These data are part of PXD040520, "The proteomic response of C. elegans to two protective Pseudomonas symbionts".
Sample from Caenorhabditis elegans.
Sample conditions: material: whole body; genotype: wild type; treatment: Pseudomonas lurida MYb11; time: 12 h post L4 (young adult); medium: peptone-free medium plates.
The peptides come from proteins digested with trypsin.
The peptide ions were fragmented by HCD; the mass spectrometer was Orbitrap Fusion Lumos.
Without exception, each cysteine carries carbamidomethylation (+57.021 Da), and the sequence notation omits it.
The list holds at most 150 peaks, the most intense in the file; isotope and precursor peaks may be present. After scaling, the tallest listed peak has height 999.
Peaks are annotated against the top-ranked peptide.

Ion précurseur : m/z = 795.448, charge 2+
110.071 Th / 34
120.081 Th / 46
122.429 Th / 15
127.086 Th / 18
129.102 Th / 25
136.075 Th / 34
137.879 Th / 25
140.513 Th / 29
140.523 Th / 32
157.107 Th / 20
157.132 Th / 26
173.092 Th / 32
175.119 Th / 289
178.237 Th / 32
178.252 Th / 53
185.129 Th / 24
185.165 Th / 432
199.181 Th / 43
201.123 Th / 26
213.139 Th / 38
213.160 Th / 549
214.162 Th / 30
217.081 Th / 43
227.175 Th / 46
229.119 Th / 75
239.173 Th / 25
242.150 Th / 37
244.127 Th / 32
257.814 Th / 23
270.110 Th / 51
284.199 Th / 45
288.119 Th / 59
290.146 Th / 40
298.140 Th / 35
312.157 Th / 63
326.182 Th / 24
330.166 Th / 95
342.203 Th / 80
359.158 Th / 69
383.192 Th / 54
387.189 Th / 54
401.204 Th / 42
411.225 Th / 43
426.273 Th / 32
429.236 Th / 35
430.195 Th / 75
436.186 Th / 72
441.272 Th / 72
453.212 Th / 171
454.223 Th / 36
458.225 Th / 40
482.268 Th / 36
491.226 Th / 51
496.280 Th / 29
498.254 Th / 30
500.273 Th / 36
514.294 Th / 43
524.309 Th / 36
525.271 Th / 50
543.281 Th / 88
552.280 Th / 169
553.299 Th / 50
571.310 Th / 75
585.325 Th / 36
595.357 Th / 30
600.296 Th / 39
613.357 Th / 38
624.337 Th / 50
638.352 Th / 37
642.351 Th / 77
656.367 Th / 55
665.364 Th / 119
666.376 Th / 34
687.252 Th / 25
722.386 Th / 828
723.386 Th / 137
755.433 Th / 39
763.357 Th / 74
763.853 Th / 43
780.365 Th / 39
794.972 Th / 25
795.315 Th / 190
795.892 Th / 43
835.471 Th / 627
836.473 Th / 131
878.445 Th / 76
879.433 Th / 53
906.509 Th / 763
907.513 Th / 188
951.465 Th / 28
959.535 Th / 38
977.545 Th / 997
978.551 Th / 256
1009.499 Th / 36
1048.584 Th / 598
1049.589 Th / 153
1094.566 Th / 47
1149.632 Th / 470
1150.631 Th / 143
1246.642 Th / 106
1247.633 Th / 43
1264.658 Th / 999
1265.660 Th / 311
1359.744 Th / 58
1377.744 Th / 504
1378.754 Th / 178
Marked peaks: 175.119 (y1), 290.146 (y2), 453.212 (y3), 552.280 (y4), 665.364 (y5), 722.386 (y6), 835.471 (y7), 906.509 (y8), 977.545 (y9), 1048.584 (y10), 1149.632 (y11), 1264.658 (y12), 1377.744 (y13), 213.160 (b2), 441.272 (b4), 613.357 (b6), 755.433 (b8), 157.107 (y1-H2O), 436.186 (y3-NH3), 959.535 (y9-H2O), 1246.642 (y12-H2O), 1359.744 (y13-H2O), 524.309 (b5-H2O), 185.165 (a2), 157.132 (AL-CO internal), 173.092 (TA internal), 185.129 (AL internal), 199.181 (LI-CO internal), 201.123 (ID-CO internal), 217.081 (DT internal), 227.175 (LI internal), 229.119 (ID internal), 242.150 (ALG internal), 270.110 (DTA-H2O internal), 284.199 (LGL internal), 288.119 (DTA internal), 312.157 (IDT-H2O internal), 330.166 (IDT internal), 342.203 (LID internal), 359.158 (DTAA internal), 401.204 (IDTA internal), 136.075 (immonium Y), 214.162 (b2 13C), 723.386 (y6 13C), 836.473 (y7 13C), 907.513 (y8 13C), 978.551 (y9 13C), 1049.589 (y10 13C), 1150.631 (y11 13C), 1265.660 (y12 13C), 1378.754 (y13 13C)
Rank 1: VLIDTAAALGLVYDR [high]
Modifications: none
Formula: C72H120N18O22
Cleavages seen: 13 of 14
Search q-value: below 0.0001
Protein match: Delta(9)-fatty-acid desaturase fat-6 (fat-6, G5EGN2)
Neutral mass: 1588.881 Da